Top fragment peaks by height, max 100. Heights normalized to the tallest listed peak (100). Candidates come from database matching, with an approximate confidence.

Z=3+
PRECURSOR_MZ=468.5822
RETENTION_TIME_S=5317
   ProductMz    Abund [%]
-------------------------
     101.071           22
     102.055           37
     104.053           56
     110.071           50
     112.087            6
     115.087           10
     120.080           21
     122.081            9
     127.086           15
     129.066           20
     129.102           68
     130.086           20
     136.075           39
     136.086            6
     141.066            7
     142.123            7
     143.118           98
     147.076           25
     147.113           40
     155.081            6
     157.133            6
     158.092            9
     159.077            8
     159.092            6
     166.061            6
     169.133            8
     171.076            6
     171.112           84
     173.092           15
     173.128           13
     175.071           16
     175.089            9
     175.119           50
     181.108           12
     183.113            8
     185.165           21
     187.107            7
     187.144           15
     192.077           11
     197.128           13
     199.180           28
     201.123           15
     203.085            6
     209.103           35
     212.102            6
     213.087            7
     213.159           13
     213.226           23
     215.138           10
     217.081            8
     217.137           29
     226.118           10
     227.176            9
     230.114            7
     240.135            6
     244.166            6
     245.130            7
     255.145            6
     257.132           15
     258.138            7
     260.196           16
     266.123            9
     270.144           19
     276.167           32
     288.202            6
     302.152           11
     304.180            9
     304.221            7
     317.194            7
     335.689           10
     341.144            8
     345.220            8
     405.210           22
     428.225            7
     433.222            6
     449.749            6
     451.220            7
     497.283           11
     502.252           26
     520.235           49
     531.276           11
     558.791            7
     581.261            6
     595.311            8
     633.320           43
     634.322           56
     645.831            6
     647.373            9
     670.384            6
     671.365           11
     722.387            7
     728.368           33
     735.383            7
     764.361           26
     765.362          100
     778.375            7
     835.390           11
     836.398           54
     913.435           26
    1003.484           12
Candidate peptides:
1. SSIIPQDHHELK: 90%
Modifications: none
Chemical formula: C61H98N18O20
Share of listed intensity explained: 20%
Bond coverage: 6 of 11
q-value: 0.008
Protein match: Dmx like 2 (DMXL2, A0A8I3W6V3)
Residues: 205-216
Species: Callithrix jacchus
Residues the ladder does not order: P5-Q6, D7-E10
Assigned peaks:
mz,ion
101.071,imm. Q
102.055,imm. E
110.071,imm. H
129.102,y1-H2O
130.086,y1-NH3
147.076,a2
147.113,y1
175.071,b2
260.196,y2
270.144,b3-H2O
502.252,y8++
558.791,y9++
778.375,y6
1003.484,y8
Another precursor seems to contribute: VAMIDETR (2+, m/z 467.74): b2 171.112, y1 175.119, y2 276.167, b3 302.152, y3 405.210, y4 520.235, y5 633.320, y6 764.361, y7 835.390

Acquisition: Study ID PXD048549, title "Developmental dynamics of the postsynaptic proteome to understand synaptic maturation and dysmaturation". The study's record names Callithrix jacchus and Mus musculus. Conditions of this sample: health: normal; time: adult; extract: postsynaptic density fraction. Cleavage enzyme: trypsin. The instrument was Q Exactive HF-X, and the fragmentation method was HCD.